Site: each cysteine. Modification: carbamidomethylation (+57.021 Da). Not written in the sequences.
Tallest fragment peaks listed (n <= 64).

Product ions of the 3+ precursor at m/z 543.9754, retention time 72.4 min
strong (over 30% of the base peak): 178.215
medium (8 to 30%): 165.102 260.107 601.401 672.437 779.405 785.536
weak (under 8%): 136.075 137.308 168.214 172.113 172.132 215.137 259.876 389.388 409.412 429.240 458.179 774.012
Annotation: 601.40 y5, 672.44 y6 +A, 785.54 y7 +L
Ranked matches: {"CSAGQK(+114.04)VLASLIIR": "low"}
Neutral mass: 1628.904 Da

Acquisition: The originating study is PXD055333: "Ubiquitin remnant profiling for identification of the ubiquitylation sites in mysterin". The analysed material came from Homo sapiens. Conditions of this sample: strain: HEK293T; material: cells; genotype: mysterin RING finger mutant (H4014N) overexpression; extract: K-ε-GG ubiquitin remnant peptide enrichment. Cleaved with trypsin. The peptide ions were fragmented by HCD; the mass spectrometer was Orbitrap Fusion Lumos.